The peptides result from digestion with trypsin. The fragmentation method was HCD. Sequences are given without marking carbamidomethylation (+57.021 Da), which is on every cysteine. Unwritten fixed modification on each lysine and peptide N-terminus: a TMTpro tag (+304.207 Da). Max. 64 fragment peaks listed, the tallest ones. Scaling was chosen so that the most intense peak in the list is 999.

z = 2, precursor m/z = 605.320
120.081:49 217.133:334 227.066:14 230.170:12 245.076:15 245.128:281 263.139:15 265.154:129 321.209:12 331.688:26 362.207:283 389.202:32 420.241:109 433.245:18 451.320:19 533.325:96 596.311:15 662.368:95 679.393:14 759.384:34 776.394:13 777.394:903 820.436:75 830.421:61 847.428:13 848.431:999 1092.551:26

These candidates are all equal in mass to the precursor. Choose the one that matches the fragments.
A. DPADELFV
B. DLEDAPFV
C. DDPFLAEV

It is B, DLEDAPFV. Matched fragment ions of the b and y series: 3 for A, 9 for B and 2 for C.

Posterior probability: 0.99
Annotation: 120.081 imm(F), 217.133 internal-PF-CO, 227.066 internal-ED-H2O, 245.076 internal-ED, 245.128 internal-PF, 265.154 y2, 362.207 y3, 420.241 b1, 433.245 y4, 533.325 b2, 596.311 p-H2O 2+, 662.368 b3, 759.384 b4-H2O, 777.394 b4, 820.436 a5, 830.421 b5-H2O, 848.431 b5, 1092.551 b7